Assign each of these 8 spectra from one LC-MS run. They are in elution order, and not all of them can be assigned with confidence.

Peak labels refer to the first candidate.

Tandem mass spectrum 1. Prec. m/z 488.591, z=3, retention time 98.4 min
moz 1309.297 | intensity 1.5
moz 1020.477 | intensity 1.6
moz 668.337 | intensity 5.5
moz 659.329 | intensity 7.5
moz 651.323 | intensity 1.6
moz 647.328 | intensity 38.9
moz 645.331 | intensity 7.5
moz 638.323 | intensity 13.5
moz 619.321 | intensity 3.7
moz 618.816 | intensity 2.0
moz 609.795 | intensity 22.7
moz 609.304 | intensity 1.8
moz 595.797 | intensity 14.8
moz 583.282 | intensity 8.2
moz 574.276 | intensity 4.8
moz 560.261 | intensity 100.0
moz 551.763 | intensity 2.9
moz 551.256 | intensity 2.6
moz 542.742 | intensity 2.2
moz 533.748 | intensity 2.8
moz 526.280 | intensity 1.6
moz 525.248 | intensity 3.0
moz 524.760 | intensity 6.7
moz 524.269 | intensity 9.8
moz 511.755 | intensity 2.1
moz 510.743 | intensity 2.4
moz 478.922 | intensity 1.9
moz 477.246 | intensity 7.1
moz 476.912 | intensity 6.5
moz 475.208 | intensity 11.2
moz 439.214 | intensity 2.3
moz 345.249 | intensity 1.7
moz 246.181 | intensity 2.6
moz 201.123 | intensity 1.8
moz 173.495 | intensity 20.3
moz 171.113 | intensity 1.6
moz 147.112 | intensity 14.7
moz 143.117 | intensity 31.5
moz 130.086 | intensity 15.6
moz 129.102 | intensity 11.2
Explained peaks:
- y1 +K, 147.11
- y2 +V, 246.18
- y3 +V, 345.25
- y11²⁺, 618.82
- y12²⁺ +G, 647.33
- b2 +GI, 171.11
- y1-H2O, 129.10
- y1-NH3, 130.09
- y12-H2O²⁺, 638.32
- a2, 143.12
Interpretation: GIGWVPIGSVDVVK, carrying a calcium ion in place of two protons (+37.947 Da) at an undetermined site
Reliability: toss-up, 40%
Close rivals: none close

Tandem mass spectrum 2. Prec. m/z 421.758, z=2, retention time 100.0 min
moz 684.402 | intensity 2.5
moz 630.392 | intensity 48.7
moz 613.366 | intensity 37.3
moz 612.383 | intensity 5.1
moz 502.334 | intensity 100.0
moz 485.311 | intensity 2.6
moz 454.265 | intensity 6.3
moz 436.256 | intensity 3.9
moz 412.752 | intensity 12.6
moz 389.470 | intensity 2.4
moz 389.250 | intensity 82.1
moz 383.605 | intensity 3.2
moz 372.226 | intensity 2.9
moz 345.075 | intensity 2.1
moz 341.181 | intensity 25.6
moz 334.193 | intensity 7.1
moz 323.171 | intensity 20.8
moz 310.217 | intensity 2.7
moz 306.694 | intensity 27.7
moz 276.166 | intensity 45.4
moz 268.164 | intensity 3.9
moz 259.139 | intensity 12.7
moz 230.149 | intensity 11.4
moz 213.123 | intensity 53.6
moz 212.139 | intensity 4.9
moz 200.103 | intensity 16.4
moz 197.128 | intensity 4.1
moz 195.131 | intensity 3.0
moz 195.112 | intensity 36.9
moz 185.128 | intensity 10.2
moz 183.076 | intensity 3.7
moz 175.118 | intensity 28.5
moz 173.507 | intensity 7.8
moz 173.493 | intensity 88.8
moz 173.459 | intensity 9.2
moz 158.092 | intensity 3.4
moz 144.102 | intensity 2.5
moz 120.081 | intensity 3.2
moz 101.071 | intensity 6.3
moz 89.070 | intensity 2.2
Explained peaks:
- y1 +R, 175.12
- y2 +T, 276.17
- y3 +I, 389.25
- y4 +L, 502.33
- y5 +Q, 630.39
- b2 +[+27.9949]-LA, 213.12
- b3 +Q, 341.18
- b4 +L, 454.27
- y1-NH3, 158.09
- y2-NH3, 259.14
- y3-NH3, 372.23
- y4-NH3, 485.31
- y5-H2O, 612.38
- y5-NH3, 613.37
- y5-H2O²⁺, 306.69
- y6-NH3, 684.40
- b2-H2O, 195.11
- b3-H2O, 323.17
- b4-H2O, 436.26
- a2, 185.13
- precursor-H2O²⁺, 412.75
- internal AQ, 200.10
- imm(Q), 101.07
Interpretation: [+27.9949]-LAQLITR
Reliability: toss-up, 45%
Close rivals: [+27.9949]-LAQIITR, toss-up, 45%
The I/L forms fit the peaks equally well.

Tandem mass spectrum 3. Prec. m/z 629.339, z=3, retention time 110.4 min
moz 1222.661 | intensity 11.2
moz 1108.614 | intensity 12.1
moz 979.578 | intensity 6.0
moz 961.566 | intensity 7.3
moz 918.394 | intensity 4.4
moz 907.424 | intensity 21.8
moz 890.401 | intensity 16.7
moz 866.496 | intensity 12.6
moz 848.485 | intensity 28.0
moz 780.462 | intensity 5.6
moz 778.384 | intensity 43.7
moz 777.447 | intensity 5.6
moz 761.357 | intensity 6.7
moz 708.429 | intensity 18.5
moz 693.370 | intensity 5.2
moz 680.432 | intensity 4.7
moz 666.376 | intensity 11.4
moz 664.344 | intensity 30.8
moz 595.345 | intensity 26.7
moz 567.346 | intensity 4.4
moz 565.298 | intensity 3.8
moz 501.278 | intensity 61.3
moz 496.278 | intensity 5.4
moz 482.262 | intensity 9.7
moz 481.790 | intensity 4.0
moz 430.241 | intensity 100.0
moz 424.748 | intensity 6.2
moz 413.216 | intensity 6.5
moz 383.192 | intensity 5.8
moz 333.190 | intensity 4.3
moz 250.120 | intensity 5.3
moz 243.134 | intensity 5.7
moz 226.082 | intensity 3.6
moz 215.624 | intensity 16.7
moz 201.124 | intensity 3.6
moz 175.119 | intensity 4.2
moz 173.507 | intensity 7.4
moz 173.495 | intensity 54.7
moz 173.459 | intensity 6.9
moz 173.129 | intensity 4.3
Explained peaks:
- y1 +R, 175.12
- y3 +AS, 333.19
- y4 +P, 430.24
- y4²⁺, 215.62
- y5 +A, 501.28
- y6 +Y, 664.34
- y7 +N, 778.38
- y8 +E, 907.42
- b4, 383.19
- b5 +L, 496.28
- b6 +V, 595.35
- b7 +I, 708.43
- b9 +AS, 866.50
- b10 +L, 979.58
- b11 +E, 1108.61
- b12 +N, 1222.66
- y4-NH3, 413.22
- y7-NH3, 761.36
- y8-NH3, 890.40
- b9-H2O, 848.49
- b10-H2O, 961.57
- a6, 567.35
- a7, 680.43
- internal SL-CO, 173.13
- internal SL, 201.12
- internal LE, 243.13
- internal PN[+0.9840]GLV, 482.26
Interpretation: LPN[+0.9840]GLVIASLENYAPASR
Reliability: very likely, 95%
Close rivals: none close
Modified residues: deamidation on N3 | Backbone bonds with an ion: 12 of 17 | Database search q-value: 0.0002

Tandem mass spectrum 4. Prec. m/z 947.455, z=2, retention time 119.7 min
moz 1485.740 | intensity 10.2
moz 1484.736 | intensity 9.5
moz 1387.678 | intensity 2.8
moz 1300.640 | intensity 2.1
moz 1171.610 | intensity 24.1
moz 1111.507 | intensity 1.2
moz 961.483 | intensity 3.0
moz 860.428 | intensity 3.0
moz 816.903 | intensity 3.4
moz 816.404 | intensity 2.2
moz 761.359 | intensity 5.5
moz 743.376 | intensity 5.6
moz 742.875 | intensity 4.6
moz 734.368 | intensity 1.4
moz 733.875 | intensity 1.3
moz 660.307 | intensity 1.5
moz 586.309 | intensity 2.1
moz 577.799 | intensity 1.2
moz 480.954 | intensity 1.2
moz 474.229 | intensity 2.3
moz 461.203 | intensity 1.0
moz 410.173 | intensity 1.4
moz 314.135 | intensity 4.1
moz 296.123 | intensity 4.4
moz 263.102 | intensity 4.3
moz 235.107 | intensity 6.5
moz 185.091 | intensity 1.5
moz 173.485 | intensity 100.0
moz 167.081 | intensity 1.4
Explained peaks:
- y4, 474.23
- y5 +W, 660.31
- y6 +T, 761.36
- y7 +V, 860.43
- y8 +T, 961.48
- y10 +PL, 1171.61
- y10²⁺, 586.31
- y11 +E, 1300.64
- y12 +S, 1387.68
- y13 +P, 1484.74
- y13²⁺, 742.88
- y14²⁺ +F, 816.40
- b2 +DF, 263.10
- b3 +F, 410.17
- y10-NH3²⁺, 577.80
- y13-H2O²⁺, 733.88
- y13-NH3²⁺, 734.37
- a2, 235.11
- internal PSE-H2O, 296.12
- internal PSE, 314.14
- internal FPSE, 461.20
- y13²⁺ 13C, 743.38
- y14²⁺ 13C, 816.90
- y13 13C, 1485.74
Interpretation: DFFPSEPLTVTWS[+27.9949]PSR
Reliability: toss-up, 45%
Close rivals: DFFPSEPLTVTWSPS[+27.9949]R, toss-up, 45%
Positional isomers that this scan does not fully resolve.

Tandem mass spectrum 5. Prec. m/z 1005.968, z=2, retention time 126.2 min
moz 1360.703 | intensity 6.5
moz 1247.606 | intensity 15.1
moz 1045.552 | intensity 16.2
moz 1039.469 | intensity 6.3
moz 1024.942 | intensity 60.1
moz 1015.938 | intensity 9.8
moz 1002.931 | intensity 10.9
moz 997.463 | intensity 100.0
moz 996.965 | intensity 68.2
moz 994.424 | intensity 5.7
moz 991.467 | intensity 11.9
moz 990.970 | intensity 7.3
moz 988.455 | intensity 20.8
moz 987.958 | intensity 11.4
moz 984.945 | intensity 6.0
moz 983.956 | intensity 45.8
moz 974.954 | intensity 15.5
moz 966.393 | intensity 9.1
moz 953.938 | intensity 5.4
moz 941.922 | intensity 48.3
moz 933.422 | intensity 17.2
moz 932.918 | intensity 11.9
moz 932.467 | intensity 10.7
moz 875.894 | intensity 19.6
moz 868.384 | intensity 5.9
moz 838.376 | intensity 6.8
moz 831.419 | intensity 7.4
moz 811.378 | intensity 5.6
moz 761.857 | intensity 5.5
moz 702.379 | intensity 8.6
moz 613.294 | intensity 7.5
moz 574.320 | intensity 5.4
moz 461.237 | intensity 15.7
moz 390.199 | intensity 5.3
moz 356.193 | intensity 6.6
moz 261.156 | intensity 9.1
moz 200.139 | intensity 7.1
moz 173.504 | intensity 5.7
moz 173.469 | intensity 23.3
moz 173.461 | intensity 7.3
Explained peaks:
- y3 +GGK, 261.16
- y4 +E, 390.20
- y5 +A, 461.24
- y6 +I, 574.32
- y7 +Q, 702.38
- y8 +E, 831.42
- y9 +T, 932.47
- y10 +L, 1045.55
- y12 +SD, 1247.61
- y13 +I, 1360.70
- b3 +NLQ, 356.19
- b8, 966.39
- a2, 200.14
- precursor-H2O²⁺, 996.97
- precursor-NH3²⁺, 997.46
Interpretation: NLQQEISDLTEQIAEGGK with a calcium ion in place of two protons (+37.947 Da) (unlocalised)
Reliability: very likely, 90%
Close rivals: none close

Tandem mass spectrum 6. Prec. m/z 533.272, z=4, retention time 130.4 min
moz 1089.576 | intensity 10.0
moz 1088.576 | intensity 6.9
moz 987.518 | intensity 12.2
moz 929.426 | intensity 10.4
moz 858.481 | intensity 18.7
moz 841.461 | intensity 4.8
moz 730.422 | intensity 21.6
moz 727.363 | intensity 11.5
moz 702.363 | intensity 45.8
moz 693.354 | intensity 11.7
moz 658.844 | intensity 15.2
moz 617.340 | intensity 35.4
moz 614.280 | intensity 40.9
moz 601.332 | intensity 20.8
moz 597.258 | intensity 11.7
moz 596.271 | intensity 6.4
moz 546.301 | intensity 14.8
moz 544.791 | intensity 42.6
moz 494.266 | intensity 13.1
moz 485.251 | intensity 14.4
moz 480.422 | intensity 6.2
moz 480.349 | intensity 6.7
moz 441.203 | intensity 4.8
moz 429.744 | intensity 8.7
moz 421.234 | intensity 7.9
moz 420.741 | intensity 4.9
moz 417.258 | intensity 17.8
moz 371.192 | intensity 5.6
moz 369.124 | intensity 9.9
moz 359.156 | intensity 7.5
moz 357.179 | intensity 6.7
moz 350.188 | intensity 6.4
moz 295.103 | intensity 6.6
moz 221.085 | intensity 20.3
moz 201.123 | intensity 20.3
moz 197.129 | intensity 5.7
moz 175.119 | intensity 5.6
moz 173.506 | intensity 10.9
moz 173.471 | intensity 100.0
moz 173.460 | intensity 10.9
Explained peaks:
- y1 +R, 175.12
- y4 +GGK, 417.26
- y5 +E, 546.30
- y6 +A, 617.34
- y7 +I, 730.42
- y8 +Q, 858.48
- y8²⁺, 429.74
- y9 +E, 987.52
- y9²⁺, 494.27
- y10 +T, 1088.58
- y10²⁺, 544.79
- y11²⁺ +L, 601.33
- y12²⁺ +D, 658.84
- y13²⁺ +S, 702.36
- b3 +N[+0.9840]LQ, 357.18
- b5 +QE, 614.28
- b6 +I, 727.36
- b8 +SD, 929.43
- y8-NH3, 841.46
- y8-H2O²⁺, 420.74
- y8-NH3²⁺, 421.23
- y13-H2O²⁺, 693.35
- b5-H2O, 596.27
- b5-NH3, 597.26
- a2, 201.12
- internal TEQ, 359.16
- internal QEI, 371.19
Interpretation: N[+0.9840]LQQEISDLTEQIAEGGKR
Reliability: very likely, 85%
Close rivals: NLQ[+0.9840]QEISDLTEQIAEGGKR, long shot, 10%
Positional isomers that this scan does not fully resolve.
Modified residues: deamidation on N1 | Backbone bonds with an ion: 13 of 18 | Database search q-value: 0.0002

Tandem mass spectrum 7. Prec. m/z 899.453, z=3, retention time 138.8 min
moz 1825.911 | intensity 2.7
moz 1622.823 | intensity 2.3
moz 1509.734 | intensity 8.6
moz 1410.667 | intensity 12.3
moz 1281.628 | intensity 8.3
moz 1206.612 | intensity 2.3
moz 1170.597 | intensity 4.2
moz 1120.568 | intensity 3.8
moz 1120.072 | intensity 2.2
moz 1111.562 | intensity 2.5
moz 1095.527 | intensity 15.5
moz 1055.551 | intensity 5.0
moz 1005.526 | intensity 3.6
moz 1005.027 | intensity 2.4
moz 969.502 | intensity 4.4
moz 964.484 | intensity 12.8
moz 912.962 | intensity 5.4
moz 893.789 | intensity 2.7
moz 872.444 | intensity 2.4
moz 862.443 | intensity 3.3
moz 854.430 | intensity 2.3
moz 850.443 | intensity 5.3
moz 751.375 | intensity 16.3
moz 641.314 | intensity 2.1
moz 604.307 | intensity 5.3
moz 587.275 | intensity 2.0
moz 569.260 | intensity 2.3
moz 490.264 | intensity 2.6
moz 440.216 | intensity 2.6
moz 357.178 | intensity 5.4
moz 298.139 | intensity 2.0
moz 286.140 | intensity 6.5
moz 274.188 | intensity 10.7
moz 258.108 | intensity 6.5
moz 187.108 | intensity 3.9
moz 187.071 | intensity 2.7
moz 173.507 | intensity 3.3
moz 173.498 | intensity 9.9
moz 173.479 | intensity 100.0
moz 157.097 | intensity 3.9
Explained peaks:
- y2 +VR, 274.19
- y4 +TD, 490.26
- y5 +N, 604.31
- y6 +F, 751.38
- y7 +V, 850.44
- y8 +N, 964.48
- y9 +M, 1095.53
- y10 +K[+58.0055], 1281.63
- y10²⁺, 641.31
- y11 +E, 1410.67
- y12 +V, 1509.73
- y13 +L, 1622.82
- y14²⁺ +T, 862.44
- y15²⁺ +T, 912.96
- y16²⁺ +L, 969.50
- y17²⁺ +A, 1005.03
- y18²⁺ +T, 1055.55
- y19²⁺ +E, 1120.07
- y20²⁺ +T, 1170.60
- b2 +VG, 157.10
- b3 +E, 286.14
- b4 +A, 357.18
- b6 +TE, 587.28
- b9 +TAL, 872.44
- y19-NH3²⁺, 1111.56
- b5-H2O, 440.22
- b6-H2O, 569.26
- b9-H2O, 854.43
- precursor-NH3³⁺, 893.79
- internal GE, 187.07
- internal GEA, 258.11
- y17²⁺ 13C, 1005.53
- y19²⁺ 13C, 1120.57
Interpretation: VGEATETALTTLVEK[+58.0055]MNVFNTDVR
Reliability: likely, 75%
Close rivals: none close

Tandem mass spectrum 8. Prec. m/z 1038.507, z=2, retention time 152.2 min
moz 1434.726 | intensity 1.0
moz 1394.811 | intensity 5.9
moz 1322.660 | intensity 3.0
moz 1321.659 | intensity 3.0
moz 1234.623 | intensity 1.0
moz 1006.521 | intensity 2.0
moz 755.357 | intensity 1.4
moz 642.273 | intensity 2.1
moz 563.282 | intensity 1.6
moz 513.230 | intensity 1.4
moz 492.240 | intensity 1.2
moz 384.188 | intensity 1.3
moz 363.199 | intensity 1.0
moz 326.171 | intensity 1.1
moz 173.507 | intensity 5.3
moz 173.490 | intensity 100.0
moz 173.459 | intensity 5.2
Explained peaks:
- y3 +TSR, 363.20
- y4 +E, 492.24
- y5 +A, 563.28
- y9, 1006.52
- y11 +DL, 1234.62
- y12 +S, 1321.66
- b3 +[+27.9949]-NLQ, 384.19
- b4 +E, 513.23
- b5 +E, 642.27
- b6 +I, 755.36
- y12 13C, 1322.66
Interpretation: [+27.9949]-NLQEEISDLTTQIAETSR
Reliability: toss-up, 40%
Close rivals: none close

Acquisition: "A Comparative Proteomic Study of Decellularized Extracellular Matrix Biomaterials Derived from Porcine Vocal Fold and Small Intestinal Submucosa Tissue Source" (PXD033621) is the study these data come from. Taxonomy: Sus scrofa. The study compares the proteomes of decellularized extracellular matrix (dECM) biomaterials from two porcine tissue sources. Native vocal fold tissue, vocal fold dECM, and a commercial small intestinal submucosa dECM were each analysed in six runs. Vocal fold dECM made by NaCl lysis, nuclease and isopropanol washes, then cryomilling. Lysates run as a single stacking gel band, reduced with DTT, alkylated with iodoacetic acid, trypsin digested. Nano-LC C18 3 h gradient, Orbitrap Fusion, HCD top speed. Experimental condition: material: vocal fold; treatment: native (not decellularized). Proteolytic enzyme: trypsin. Tandem mass spectra were obtained on Orbitrap Fusion.